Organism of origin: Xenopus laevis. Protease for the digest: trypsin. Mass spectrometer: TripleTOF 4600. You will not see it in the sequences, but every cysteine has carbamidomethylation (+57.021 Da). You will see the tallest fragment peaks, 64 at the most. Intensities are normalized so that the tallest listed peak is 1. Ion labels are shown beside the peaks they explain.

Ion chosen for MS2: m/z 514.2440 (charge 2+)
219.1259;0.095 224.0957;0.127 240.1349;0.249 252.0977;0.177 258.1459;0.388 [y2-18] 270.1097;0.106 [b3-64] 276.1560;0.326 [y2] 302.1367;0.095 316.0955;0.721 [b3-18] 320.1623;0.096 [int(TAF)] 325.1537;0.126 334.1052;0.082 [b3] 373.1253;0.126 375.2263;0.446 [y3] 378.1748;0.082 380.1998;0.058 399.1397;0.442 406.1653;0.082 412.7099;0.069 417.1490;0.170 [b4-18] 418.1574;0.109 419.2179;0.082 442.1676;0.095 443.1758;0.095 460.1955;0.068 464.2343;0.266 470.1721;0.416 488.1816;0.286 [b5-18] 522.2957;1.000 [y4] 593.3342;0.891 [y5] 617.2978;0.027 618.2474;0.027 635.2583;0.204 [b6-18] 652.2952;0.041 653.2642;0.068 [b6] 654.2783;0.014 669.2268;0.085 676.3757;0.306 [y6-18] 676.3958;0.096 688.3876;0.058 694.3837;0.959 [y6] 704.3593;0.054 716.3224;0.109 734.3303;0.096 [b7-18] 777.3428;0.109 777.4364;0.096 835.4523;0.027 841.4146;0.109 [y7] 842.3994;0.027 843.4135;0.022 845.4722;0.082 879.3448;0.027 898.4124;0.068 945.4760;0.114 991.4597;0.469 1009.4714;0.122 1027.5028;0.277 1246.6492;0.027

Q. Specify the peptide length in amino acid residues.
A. Length: 9 residues.

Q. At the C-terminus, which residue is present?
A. K, lysine.

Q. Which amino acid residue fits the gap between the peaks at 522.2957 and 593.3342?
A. The match is alanine (A): gap 71.0385, residue mass 71.0371.

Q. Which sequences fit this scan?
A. EGM(+15.99)TAFVEK (confidence 0.99)

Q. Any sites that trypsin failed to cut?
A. None.